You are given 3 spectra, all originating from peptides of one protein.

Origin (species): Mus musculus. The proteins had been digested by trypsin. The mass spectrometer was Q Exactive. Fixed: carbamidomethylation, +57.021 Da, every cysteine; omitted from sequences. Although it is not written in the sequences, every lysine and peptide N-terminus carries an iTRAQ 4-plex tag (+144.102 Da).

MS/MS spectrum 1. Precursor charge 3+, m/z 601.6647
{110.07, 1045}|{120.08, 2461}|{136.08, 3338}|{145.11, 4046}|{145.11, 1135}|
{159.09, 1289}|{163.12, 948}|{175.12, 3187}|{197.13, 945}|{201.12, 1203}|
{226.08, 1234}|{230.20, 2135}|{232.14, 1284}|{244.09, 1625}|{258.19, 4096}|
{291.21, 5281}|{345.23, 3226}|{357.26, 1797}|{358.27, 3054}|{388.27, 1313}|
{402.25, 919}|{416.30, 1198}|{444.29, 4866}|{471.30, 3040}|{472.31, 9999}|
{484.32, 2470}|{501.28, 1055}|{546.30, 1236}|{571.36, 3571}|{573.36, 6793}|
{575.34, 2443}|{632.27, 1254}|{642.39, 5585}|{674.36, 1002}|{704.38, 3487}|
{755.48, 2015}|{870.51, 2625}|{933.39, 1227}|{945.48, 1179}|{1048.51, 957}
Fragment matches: 175.12 (y1), 484.32 (y4), 571.36 (y5), 642.39 (y6), 755.48 (y7), 870.51 (y8), 232.14 (b1), 345.23 (b2), 444.29 (b3), 575.34 (b4), 704.38 (b5), 1048.51 (b8), 416.30 (a3), 145.11 (intact tag)
First choice: SIVMETQDLASPVLR (prob. 0.99)

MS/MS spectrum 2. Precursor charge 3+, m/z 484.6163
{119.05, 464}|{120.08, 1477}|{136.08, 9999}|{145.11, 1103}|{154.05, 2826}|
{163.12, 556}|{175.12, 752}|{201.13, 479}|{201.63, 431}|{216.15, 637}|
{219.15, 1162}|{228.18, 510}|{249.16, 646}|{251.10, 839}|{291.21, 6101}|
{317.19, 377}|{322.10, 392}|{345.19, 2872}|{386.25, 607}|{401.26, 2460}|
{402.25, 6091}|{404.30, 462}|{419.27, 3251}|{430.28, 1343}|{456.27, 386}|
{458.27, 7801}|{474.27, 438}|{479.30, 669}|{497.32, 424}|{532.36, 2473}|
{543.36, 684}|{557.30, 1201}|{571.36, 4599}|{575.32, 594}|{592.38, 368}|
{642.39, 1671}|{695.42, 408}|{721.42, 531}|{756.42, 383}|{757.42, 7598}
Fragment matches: 291.21 (y1), 419.27 (y2), 532.36 (y3), 695.42 (y4), 216.15 (b1), 345.19 (b2), 458.27 (b3), 571.36 (b4), 642.39 (b5), 757.42 (b6), 401.26 (y2-H2O), 402.25 (y2-NH3), 201.63 (y2-NH3^2), 317.19 (a2), 430.28 (a3), 543.36 (a4), 136.08 (immonium Y), 145.11 (intact tag)
First choice: AELLADYLQK (prob. 0.99)

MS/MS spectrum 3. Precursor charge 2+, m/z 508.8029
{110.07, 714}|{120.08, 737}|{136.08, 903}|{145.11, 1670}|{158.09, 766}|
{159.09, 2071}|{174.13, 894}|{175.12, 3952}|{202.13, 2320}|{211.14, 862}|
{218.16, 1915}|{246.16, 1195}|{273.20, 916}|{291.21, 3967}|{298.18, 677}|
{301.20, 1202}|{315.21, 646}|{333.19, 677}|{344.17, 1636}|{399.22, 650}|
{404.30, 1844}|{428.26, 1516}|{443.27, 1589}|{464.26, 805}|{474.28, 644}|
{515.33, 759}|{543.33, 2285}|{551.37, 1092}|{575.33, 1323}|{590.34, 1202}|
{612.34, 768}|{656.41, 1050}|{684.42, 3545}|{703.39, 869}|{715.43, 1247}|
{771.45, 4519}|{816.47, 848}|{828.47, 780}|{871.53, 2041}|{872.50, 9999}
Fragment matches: 175.12 (y1), 474.28 (y3), 684.42 (y5), 771.45 (y6), 246.16 (b1), 333.19 (b2), 543.33 (b4), 656.41 (b5), 158.09 (y1-NH3), 344.17 (y2-NH3), 218.16 (a1), 515.33 (a4), 298.18 (SPI internal), 159.09 (immonium W), 145.11 (intact tag)
First choice: TSPIIWR (prob. 0.99)

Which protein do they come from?
Putative malate dehydrogenase 1B (Mdh1b, Q5F204).

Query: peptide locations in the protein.
AELLADYLQK (18-27), TSPIIWR (61-67), SIVMETQDLASPVLR (179-193).

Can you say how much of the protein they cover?
6% of the protein: 32 of 500 residues.